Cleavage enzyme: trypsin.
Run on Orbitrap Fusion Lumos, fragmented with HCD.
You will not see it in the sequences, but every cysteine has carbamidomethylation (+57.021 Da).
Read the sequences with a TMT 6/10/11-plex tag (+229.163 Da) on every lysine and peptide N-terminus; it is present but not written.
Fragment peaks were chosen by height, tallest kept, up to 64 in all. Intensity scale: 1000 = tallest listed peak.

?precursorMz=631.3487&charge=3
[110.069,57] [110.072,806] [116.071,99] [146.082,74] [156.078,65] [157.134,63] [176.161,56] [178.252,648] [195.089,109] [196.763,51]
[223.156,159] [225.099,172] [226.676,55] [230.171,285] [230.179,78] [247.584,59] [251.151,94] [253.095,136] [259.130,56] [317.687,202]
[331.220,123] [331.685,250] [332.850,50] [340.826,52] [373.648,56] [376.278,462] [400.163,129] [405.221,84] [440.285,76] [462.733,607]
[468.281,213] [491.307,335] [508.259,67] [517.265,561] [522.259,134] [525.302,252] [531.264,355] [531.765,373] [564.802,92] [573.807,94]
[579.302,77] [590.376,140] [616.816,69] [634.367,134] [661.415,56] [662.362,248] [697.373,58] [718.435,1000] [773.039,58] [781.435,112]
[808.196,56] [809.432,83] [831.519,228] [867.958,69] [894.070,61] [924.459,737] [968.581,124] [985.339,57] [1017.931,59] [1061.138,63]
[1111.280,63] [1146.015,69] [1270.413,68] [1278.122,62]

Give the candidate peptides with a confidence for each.
THGHFDHIGAVDK - very strong, 99%

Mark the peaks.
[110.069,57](?) [110.072,806](H immonium) [116.071,99](?) [146.082,74](?) [156.078,65](?) [157.134,63](?) [176.161,56](?) [178.252,648](?) [195.089,109](int. HG) [196.763,51](?)
[223.156,159](int. HI-CO) [225.099,172](int. DH-CO) [226.676,55](?) [230.171,285](intact tag) [230.179,78](?) [247.584,59](?) [251.151,94](int. HI) [253.095,136](int. DH) [259.130,56](?) [317.687,202](?)
[331.220,123](b1) [331.685,250](b4^2) [332.850,50](?) [340.826,52](?) [373.648,56](?) [376.278,462](y1) [400.163,129](int. HFD) [405.221,84](b5^2) [440.285,76](a2) [462.733,607](b6^2)
[468.281,213](b2) [491.307,335](y2) [508.259,67](?) [517.265,561](?) [522.259,134](b7-H2O^2) [525.302,252](b3) [531.264,355](b7^2) [531.765,373](b7^2 iso1) [564.802,92](?) [573.807,94](?)
[579.302,77](?) [590.376,140](y3) [616.816,69](?) [634.367,134](a4) [661.415,56](y4) [662.362,248](b4) [697.373,58](?) [718.435,1000](y5) [773.039,58](?) [781.435,112](a5)
[808.196,56](?) [809.432,83](b5) [831.519,228](y6) [867.958,69](?) [894.070,61](?) [924.459,737](b6) [968.581,124](y7) [985.339,57](?) [1017.931,59](?) [1061.138,63](?)
[1111.280,63](?) [1146.015,69](?) [1270.413,68](?) [1278.122,62](?)

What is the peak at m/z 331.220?
m/z 331.220, ion b1, the first residue (T), charge 1+.